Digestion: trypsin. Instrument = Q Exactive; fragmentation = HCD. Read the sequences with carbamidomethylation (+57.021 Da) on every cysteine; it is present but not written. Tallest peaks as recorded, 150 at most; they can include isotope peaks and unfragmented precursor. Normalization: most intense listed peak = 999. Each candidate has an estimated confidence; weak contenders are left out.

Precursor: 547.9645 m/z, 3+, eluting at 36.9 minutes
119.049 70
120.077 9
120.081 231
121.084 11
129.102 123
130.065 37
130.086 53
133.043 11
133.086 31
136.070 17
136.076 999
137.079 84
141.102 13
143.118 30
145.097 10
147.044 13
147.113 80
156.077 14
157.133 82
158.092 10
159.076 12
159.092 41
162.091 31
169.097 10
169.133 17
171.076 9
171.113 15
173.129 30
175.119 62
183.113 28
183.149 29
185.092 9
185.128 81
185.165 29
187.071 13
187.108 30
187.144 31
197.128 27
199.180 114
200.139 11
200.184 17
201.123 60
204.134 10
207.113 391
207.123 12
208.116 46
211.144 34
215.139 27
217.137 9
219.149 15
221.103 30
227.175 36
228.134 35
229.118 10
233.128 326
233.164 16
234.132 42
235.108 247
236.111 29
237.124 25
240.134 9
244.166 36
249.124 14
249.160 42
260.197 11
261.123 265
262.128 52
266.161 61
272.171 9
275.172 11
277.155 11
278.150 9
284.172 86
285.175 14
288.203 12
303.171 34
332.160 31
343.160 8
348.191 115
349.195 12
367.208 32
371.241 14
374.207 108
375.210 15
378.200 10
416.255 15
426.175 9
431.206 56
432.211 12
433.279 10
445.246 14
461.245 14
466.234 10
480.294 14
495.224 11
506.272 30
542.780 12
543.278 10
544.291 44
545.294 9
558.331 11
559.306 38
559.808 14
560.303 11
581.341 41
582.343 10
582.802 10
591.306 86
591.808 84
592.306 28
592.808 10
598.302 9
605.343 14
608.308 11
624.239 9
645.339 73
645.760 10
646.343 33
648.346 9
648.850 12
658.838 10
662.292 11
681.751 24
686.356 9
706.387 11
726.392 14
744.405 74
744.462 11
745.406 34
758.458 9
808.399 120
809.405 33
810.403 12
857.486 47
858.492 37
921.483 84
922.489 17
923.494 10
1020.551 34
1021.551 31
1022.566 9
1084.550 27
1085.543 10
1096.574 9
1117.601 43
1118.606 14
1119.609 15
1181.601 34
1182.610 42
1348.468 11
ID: YALLPYLYTLM[+15.9949]HK, 99%
Modified residues: oxidation on M11; Molecular formula: C80H120N16O19S; Error: +4.9 ppm; Bonds covered: 11 of 12; Observed mass: 1640.872 Da; Order not shown by the fragments: Y1-A2
Identified fragments:
136.08 → immonium Y
207.11 → a2
233.13 → internal PY-CO
261.12 → internal PY
235.11 → b2
129.10 → y1-H2O
808.40 → y6
348.19 → b3
199.18 → internal LL-CO
374.21 → internal LPY
591.31 → y9++
284.17 → y2
921.48 → y7
137.08 → immonium Y 13C
591.81 → y9++ 13C
157.13 → internal AL-CO
185.13 → internal AL
147.11 → y1
744.41 → y6-CH4SO
645.34 → y5
266.16 → y2-H2O
431.21 → y3
130.09 → y1-NH3
262.13 → internal PY 13C
857.49 → y7-CH4SO
208.12 → a2 13C
544.29 → y4
1117.60 → y9-CH4SO
1182.61 → y9 13C
234.13 → internal PY-CO 13C
249.16 → internal YL-CO
581.34 → y5-CH4SO
559.31 → y9-CH4SO++
858.49 → y7-CH4SO 13C
227.18 → internal LL
211.14 → internal LP
745.41 → y6-CH4SO 13C
1020.55 → y8-CH4SO
1181.60 → y9
646.34 → y5 13C
809.41 → y6 13C
367.21 → y3-CH4SO
187.14 → internal TL-CO
1021.55 → y8-CH4SO 13C
183.15 → internal LP-CO
236.11 → b2 13C
592.31 → y9++ 13C2
197.13 → internal TL-H2O
1084.55 → y8
215.14 → internal TL
200.18 → internal LL-CO 13C
922.49 → y7 13C
375.21 → internal LPY 13C
1119.61 → y9-CH4SO 13C2
559.81 → y9-CH4SO++ 13C
461.25 → y7++
285.18 → y2 13C
480.29 → y4-CH4SO
1118.61 → y9-CH4SO 13C
810.40 → y6 13C2
349.20 → b3 13C
432.21 → y3 13C
542.78 → y8++
558.33 → b5
277.16 → internal YL
378.20 → internal LYT
923.49 → y7 13C2
582.34 → y5-CH4SO 13C
543.28 → y8++ 13C
592.81 → y9++ 13C3
545.29 → y4 13C